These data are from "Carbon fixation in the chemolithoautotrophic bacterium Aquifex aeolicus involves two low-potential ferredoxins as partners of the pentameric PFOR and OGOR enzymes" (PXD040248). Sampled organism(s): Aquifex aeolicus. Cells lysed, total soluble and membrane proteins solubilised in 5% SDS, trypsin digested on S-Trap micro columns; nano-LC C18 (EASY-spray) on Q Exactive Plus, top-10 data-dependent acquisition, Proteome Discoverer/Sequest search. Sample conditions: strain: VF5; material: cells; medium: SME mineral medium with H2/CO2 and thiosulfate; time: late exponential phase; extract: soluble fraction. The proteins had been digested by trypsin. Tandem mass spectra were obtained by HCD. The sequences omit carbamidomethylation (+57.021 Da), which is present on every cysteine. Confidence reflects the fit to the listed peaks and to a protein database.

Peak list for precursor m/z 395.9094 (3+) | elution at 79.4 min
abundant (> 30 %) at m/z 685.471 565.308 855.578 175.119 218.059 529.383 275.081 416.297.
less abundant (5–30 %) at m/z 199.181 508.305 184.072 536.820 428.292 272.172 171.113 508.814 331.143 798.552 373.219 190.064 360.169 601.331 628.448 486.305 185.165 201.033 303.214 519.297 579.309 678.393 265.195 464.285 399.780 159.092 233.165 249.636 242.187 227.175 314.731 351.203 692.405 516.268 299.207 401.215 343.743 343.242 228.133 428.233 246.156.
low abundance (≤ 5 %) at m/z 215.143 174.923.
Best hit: LGCGIGVILKR
Confidence in the match: 99%
Modifications: only the fixed ones
Cleavages seen: 10 of 10
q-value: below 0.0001
Protein match: Ribose-phosphate pyrophosphokinase (prs, O67556)
Protein's organism: Aquifex aeolicus
Observed mass: 1184.706 Da
Order not shown by the fragments: none
Marked peaks: 685.471 = y6, 855.578 = y8, 175.119 = y1, 218.059 = int. GC, 529.383 = y4, 275.081 = int. GCG, 416.297 = y3, 199.181 = int. IL-CO, 508.305 = y9^2, 536.820 = y10^2, 428.292 = y8^2, 171.113 = b2, 331.143 = b3, 798.552 = y7, 190.064 = int. GC-CO, 628.448 = y5, 303.214 = y2, 265.195 = y4^2, 399.780 = y7^2, 242.187 = int. LK, 227.175 = int. IL, 314.731 = y5^2, 343.242 = y6^2, 228.133 = int. GIG